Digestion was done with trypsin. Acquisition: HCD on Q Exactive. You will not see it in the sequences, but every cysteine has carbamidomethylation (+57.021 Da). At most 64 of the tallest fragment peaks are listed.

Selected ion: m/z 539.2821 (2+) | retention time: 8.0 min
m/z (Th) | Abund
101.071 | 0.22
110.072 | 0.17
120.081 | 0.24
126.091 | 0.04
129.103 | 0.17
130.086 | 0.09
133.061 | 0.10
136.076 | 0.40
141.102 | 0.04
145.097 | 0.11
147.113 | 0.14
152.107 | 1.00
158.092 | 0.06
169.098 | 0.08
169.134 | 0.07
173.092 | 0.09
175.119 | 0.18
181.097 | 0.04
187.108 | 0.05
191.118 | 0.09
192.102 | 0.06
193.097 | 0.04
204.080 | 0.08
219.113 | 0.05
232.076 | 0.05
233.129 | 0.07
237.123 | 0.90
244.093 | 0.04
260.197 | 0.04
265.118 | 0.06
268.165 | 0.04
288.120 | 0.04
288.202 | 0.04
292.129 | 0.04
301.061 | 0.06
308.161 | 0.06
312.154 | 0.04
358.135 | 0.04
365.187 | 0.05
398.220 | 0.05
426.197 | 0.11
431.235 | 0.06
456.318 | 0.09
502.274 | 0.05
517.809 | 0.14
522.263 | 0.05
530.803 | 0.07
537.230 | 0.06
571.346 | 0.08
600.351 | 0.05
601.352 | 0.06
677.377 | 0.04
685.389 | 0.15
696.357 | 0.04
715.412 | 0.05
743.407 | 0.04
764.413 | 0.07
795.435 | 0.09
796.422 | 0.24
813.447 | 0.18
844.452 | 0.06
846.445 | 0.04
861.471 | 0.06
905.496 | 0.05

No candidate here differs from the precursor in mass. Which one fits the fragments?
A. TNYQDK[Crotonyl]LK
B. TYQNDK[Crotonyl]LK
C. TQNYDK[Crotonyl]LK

Answer: B
b and y ions matched to peaks: 4 for A, 7 for B and 4 for C.

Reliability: probable
Peak identities: imm(Q) (101.071), y1-H2O (129.103), y1-NH3 (130.086), imm(Y) (136.076), y1 (147.113), a2 (237.123), y2 (260.197), b2 (265.118), int. QND (358.135), y6-H2O++ (398.220), int. NDK[Crotonyl] (426.197), y3 (456.318), y4 (571.346), y5 (685.389), y6-H2O (795.435), y6-NH3 (796.422), y6 (813.447)